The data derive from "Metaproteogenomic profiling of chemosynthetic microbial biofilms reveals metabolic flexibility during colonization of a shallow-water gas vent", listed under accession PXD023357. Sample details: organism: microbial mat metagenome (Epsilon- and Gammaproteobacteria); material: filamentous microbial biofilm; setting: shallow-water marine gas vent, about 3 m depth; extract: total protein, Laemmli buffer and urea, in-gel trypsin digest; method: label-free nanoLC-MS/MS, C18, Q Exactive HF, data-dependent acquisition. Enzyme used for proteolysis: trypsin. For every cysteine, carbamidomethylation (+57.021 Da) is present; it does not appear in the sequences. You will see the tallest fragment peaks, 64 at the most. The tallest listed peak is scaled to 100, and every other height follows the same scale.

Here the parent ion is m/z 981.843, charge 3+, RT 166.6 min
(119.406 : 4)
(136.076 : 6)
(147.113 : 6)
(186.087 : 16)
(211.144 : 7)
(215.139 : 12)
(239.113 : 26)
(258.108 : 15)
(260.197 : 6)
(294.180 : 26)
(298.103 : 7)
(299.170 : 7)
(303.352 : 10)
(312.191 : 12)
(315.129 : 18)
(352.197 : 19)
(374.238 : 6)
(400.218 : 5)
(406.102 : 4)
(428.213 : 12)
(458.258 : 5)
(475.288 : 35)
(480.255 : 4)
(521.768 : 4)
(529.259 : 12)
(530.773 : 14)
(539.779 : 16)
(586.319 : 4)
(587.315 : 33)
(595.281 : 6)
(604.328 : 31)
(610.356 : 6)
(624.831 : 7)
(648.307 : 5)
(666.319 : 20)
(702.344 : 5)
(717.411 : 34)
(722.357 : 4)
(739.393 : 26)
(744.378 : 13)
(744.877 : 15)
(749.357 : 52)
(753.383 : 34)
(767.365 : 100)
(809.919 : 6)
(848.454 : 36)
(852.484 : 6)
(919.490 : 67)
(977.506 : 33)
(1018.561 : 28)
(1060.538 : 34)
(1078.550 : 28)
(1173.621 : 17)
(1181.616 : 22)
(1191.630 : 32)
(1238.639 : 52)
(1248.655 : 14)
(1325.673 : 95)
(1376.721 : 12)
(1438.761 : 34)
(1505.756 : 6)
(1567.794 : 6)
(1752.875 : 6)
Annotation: y(1) 147.11 | y(2) 260.20 | y(3) 374.24 | y(4) 475.29 | y(5) 604.33 | y(6) 717.41 | y(7) 848.45 | y(8) 919.49 | y(9) 1018.56 | y(10) 1181.62 | y(11) 1238.64 | y(12) 1325.67 | y(13) 1438.76 | y(14) 1567.79 | y(16) 1752.88 | b(2) 239.11 | b(3) 352.20 | b(4) 480.26 | b(5) 595.28 | b(6) 666.32 | b(7) 767.37 | b(9) 977.51 | b(10) 1078.55 | b(10)++ 539.78 | b(11) 1191.63 | b(12) 1248.66 | b(12)++ 624.83 | b(13) 1376.72 | b(14) 1505.76 | b(14)++ 753.38 | b(15)++ 809.92 | y(4)-NH3 458.26 | y(5)-H2O 586.32 | b(6)-H2O 648.31 | b(7)-H2O 749.36 | b(10)-H2O 1060.54 | b(10)-H2O++ 530.77 | b(11)-H2O 1173.62 | b(14)-H2O++ 744.38 | internal GQ 186.09 | internal PL 211.14 | internal LT 215.14 | internal QE 258.11 | internal TPL-H2O 294.18 | internal LGQ 299.17 | internal TPL 312.19 | internal QDA 315.13 | internal TLGQ 400.22 | internal LQDA 428.21 | internal PLTLGQ 610.36 | Imm-Y 136.08 | b(14)-H2O++ isotope 744.88
Peptide call: THLQDATPLTLGQELSGYVAMLETNLK
Probability correct: 50%
Lower-ranked matches: THLQDATPLTLGQEISGYVAMLETNLK (50%)